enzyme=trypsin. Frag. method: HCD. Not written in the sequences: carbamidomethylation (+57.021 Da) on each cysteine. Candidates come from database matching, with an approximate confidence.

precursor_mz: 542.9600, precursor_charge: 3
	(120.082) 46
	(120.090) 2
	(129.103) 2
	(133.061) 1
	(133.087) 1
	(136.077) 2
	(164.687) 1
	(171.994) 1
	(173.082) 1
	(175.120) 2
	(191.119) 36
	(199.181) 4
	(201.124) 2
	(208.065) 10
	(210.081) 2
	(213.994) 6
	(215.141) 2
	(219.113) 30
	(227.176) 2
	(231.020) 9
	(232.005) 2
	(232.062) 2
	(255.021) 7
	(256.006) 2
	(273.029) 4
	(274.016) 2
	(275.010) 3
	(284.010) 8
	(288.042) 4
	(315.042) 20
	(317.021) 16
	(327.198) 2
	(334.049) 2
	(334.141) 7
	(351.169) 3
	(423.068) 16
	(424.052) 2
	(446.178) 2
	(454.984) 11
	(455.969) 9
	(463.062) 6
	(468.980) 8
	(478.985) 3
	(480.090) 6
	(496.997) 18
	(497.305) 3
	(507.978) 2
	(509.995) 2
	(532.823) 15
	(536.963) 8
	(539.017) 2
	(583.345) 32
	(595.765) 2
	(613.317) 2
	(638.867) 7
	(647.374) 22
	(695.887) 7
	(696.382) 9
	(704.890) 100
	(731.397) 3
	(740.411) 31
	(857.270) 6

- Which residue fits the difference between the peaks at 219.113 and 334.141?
  The separation is 115.028, consistent with aspartate (D) at residue mass 115.027.

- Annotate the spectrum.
  Imm-F (120.08) | y1 (175.12) | a2 (191.12) | b2 (219.11) | y5++ (327.20) | b3 (334.14) | y8++ (497.31) | y9++ (532.82) | precursor-H2O+++ (536.96) | y10++ (583.35) | y11-NH3++ (638.87) | y11++ (647.37) | y12-H2O++ (695.89) | y12-NH3++ (696.38) | y12++ (704.89) | y13-H2O++ (731.40) | y13++ (740.41)

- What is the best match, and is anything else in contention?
  FADQTAVQLPPQRR
Confidence: 0.90

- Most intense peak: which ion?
  The signal at m/z 704.890 is annotated y12++: the last 12 residues (DQTAVQLPPQRR), charge 2+.